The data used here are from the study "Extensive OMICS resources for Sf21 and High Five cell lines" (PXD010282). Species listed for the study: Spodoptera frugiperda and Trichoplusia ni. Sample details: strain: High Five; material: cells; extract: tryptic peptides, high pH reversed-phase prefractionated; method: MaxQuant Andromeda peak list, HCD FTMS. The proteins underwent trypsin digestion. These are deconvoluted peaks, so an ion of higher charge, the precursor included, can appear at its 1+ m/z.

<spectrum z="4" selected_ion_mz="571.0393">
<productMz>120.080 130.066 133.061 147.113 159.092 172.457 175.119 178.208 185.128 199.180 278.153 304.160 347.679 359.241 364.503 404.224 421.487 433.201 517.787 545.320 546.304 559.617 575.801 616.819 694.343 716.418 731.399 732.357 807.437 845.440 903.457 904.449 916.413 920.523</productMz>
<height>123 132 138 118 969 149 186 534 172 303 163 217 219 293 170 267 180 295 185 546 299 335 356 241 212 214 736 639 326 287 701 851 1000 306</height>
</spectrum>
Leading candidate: KGEHLEILNDTQGDWWLAR (0.99)
Chemical formula: C102H153N29O31; Monoisotopic mass: 2280.1287 Da; Share of listed intensity explained: 43%; Backbone bonds with an ion: 9 of 18; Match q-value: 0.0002; Residues whose order the peaks leave open: K1-E6, D10-Q12, G13-D14, L17-A18
Peak annotations: 175.119 (y1); 359.241 (y3); 545.320 (y4); 731.399 (y5); 903.457 (y7); 347.679 (b6^2); 807.437 (b7); 404.224 (b7^2); 920.523 (b8); 517.787 (b9^2); 616.819 (b11-H2O^2); 185.128 (internal LA); 159.092 (imm W)